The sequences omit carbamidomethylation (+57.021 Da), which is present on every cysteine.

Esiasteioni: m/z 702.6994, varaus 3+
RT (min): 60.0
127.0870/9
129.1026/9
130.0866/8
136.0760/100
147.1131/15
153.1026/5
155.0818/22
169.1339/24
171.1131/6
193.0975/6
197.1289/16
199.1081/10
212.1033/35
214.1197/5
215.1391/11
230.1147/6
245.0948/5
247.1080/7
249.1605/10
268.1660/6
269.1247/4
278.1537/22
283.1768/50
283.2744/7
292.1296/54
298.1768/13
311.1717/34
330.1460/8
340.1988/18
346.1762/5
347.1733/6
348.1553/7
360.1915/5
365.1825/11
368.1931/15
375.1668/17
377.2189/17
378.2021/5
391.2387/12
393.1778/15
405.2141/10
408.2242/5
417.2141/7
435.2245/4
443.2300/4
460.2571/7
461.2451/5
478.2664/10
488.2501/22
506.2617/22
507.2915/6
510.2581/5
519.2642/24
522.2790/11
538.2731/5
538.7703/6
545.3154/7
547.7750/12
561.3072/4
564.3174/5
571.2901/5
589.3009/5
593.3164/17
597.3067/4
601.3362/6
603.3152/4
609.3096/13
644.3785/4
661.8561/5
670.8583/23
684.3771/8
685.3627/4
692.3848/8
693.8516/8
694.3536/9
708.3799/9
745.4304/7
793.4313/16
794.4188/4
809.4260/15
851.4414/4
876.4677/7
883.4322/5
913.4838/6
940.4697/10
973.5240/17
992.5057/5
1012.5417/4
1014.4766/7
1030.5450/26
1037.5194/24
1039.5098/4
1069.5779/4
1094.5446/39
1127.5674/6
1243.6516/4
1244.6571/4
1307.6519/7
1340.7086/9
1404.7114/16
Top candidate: AGYITPVPGGVGPM[Oxidation]TVAMLMK
Probability: 55%
Alternatives: AGYITPVPGGVGPMTVAM[Oxidation]LMK, 45%
Source protein: Bifunctional methylenetetrahydrofolate dehydrogenase/cyclohydrolase, mitochondrial (MTHFD2, P13995)
Location: 302-322
Taxon: Homo sapiens
Observed mass: 2105.076 Da
Ion assignments (top candidate):
136.0760	imm Y
292.1296	b3
1094.5446	y10
212.1033	internal PGG
311.1717	internal VPGG
1030.5450	y10-CH4SO
169.1339	internal PV-CO
1037.5194	y9
519.2642	y9(2+)
278.1537	y2
506.2617	b5
488.2501	b5-H2O
155.0818	internal PG
973.5240	y9-CH4SO
593.3164	y5
377.2189	a4
1404.7114	y14
793.4313	y7
197.1289	internal PV
368.1931	internal PGGVG
147.1131	y1
298.1768	internal TPV
547.7750	y10(2+)
391.2387	y3
215.1391	internal IT
522.2790	y4
478.2664	a5
405.2141	b4
940.4697	y8
199.1081	internal TP
127.0870	internal PG-CO
1340.7086	y14-CH4SO
129.1026	y1-H2O
694.3536	y14-H2O(2+)+i
684.3771	b7-H2O
692.3848	y6
693.8516	y14-H2O(2+)
130.0866	y1-NH3
876.4677	y8-CH4SO
1307.6519	y13
507.2915	internal PVPGGV
171.1131	internal VA
913.4838	b10
538.7703	y10-H2O(2+)
360.1915	internal YIT-H2O
214.1197	internal GGV
408.2242	internal PVPGG
510.2581	y9-H2O(2+)
378.2021	internal YIT
245.0948	internal PM[Oxidation]
435.2245	internal GYIT
1069.5779	b12
603.3152	b6
1012.5417	b11
597.3067	y11(2+)
1244.6571	y13-CH4SO+i
851.4414	y17(2+)
1243.6516	y13-CH4SO

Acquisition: Source organism: Homo sapiens. Cleaved with trypsin. Fragmentation by HCD.